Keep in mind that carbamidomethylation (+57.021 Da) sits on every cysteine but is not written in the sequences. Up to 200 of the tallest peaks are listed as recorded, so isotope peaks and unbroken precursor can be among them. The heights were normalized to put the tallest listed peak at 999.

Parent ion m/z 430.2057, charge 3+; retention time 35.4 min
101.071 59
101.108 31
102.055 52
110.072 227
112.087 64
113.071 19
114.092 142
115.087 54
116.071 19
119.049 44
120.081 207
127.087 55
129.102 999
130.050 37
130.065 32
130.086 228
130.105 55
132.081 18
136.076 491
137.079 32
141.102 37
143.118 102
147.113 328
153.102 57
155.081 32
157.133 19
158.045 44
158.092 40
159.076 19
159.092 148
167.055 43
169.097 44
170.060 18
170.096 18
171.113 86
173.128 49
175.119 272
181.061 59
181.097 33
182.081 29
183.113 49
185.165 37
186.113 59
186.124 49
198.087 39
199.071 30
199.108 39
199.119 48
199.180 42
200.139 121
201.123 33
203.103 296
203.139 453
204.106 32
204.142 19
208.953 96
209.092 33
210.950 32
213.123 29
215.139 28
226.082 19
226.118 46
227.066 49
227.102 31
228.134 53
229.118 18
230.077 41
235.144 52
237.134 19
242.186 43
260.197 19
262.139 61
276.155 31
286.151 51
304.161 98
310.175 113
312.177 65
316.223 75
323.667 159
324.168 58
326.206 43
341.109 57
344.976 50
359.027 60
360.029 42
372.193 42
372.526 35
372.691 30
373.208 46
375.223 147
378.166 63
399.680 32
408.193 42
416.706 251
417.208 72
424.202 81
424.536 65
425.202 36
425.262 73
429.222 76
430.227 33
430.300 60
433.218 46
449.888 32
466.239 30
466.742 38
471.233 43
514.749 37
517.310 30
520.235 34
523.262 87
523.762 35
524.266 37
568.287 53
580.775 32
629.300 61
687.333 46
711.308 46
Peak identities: 175.119 -> y1 +R, 304.161 -> y2 +E, 323.667 -> y5^2 +GRE, 416.706 -> y6^2 +W, 466.239 -> y7^2 +V, 523.262 -> y8^2 +N, 580.775 -> y9^2 +D, 158.092 -> y1-17, 286.151 -> y2-18, 629.300 -> y5-17, 408.193 -> y6-17^2, 514.749 -> y8-17^2, 226.082 -> b2-18, 227.066 -> b2-17, 341.109 -> b3-17, 101.071 -> a1, 424.202 -> precursor-18^3, 102.055 -> imm. E, 112.087 -> imm. R-17, 159.092 -> imm. W, 324.168 -> y5^2 isotope, 417.208 -> y6^2 isotope, 424.536 -> precursor-18^3 isotope, 523.762 -> y8^2 isotope, 524.266 -> y8^2 2nd isotope
Possible peptides:
1. QDNVWGREER: very strong
Chemical formula: C53H81N19O19
Calculated monoisotopic mass: 1287.5956 Da
Precursor neutral mass: 1287.595 Da

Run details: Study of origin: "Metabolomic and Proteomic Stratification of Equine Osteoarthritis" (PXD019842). The biological material was derived from Equus caballus. The sample: material: synovial fluid; extract: ProteoMiner depleted. Digestion enzyme: trypsin. The experiment used Q Exactive as its mass spectrometer.